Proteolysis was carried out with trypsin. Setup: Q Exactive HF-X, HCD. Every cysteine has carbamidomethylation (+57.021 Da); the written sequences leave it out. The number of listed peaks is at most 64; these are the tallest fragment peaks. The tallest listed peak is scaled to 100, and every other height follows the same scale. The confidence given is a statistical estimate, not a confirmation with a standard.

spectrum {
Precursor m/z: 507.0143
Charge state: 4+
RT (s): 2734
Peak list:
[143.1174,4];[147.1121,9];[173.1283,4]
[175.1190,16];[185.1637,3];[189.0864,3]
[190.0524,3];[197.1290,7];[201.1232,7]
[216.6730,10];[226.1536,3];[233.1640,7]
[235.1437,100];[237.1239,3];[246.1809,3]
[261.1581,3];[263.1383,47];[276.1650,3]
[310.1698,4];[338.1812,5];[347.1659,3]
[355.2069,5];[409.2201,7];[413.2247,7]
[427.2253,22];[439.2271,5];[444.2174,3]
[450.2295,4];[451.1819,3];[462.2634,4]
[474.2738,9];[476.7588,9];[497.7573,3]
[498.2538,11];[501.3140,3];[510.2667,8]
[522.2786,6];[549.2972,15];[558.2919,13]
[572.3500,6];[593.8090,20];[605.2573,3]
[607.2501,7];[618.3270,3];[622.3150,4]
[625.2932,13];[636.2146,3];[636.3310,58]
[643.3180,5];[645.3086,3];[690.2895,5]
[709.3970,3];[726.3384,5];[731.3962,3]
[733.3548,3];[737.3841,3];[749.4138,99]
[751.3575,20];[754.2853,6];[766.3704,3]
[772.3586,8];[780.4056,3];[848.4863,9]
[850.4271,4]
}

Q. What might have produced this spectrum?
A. RHEVPPHVYAITDTAYR - 0.99

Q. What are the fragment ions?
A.
* 175.1190 = y1+
* 310.1698 = b5++
* 338.1812 = y2+
* 409.2201 = y3+
* 427.2253 = b7++
* 476.7588 = b8++
* 510.2667 = y4+
* 522.2786 = b4+
* 558.2919 = b9++
* 593.8090 = b10++
* 625.2932 = y5+
* 726.3384 = y6+